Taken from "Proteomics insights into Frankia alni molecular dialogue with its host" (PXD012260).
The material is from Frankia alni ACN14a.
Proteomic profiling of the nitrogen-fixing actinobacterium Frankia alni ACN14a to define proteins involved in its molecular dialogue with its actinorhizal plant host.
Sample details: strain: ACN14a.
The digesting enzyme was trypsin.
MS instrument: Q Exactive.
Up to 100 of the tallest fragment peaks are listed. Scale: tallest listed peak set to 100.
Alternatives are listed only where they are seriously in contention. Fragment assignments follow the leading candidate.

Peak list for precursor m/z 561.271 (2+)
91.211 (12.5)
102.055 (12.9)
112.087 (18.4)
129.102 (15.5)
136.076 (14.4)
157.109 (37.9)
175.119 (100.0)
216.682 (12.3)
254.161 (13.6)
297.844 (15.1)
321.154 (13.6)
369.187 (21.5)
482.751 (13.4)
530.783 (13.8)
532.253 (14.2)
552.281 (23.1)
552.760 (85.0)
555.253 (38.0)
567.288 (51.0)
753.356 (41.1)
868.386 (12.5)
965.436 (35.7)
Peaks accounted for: 112.087 imm. R-NH3, 136.076 imm. Y, 157.109 y1-H2O, 175.119 y1, 254.161 b2, 321.154 y2-NH3, 369.187 b3, 552.760 prec-NH3²⁺, 555.253 b5, 567.288 y4, 753.356 y6, 868.386 y7, 965.436 y8
Assignment: RPDADTQYR
Confidence: firm
Runners-up: none close
PTMs: none; Calculated monoisotopic mass: 1120.5261 Da; Intensity explained: 78%; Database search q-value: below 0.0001; Protein: Beta-lactamase (FRAAL6499, Q0RBR2); Position in protein: 77-85; Species: Frankia alni; Neutral mass: 1120.527 Da; Order taken from the database: A4-D5, T6-Y8